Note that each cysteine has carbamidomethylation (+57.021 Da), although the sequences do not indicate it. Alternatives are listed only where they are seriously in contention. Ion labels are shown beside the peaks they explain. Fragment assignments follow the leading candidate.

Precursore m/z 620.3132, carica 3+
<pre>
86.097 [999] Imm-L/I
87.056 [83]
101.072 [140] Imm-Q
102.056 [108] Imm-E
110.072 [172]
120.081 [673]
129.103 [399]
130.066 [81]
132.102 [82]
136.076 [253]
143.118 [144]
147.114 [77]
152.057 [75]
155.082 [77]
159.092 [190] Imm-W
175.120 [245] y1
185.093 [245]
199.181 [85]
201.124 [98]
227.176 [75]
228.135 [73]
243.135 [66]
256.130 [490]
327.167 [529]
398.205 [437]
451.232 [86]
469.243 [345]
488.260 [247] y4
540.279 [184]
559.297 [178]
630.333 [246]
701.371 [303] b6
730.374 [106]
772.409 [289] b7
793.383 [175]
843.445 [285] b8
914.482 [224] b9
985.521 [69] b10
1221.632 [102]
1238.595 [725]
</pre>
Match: CKELGLAAAAAWEQQGR
How sure: 90%
Molecular formula: C79H127N25O25S
Calculated mass: 1857.9156 Da
Mass error: +1.2 ppm
Explained intensity: 33%
Bond coverage: 7 of 16
Neutral mass: 1857.918 Da

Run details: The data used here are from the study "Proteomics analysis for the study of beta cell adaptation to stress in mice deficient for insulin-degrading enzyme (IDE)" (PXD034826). Sample from Mus musculus. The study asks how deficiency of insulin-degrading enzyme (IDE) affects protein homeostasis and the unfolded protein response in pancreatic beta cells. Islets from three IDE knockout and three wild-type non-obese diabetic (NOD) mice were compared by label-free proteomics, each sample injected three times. Recorded for this sample: strain: NOD; material: pancreatic islets. The peptides result from digestion with trypsin. Acquisition was done on timsTOF. Multiply charged fragments may be listed at their singly charged m/z, since the data were charge-deconvoluted.